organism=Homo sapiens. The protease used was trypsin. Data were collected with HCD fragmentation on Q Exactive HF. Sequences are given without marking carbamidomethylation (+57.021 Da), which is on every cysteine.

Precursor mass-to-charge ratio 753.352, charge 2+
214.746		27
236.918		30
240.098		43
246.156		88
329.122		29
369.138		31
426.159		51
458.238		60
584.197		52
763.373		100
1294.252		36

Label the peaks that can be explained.
246.16 y2 +AR
458.24 y4 +PD
763.37 y7 +GTF
240.10 b2 +(pyro)-QQ
369.14 b3 +E
426.16 b4 +G

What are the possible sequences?
(pyro)-QQEGFK(ac)GTFPDAR
Match probability: 0.99

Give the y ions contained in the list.
y2, y4 and y7.

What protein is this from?
Non-POU domain-containing octamer-binding protein (NONO, Q15233), residues 366 to 378.

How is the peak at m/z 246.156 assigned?
Peak m/z 246.156 -> y2: the last 2 residues (AR), charge 1+.

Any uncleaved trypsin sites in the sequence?
The peptide contains none.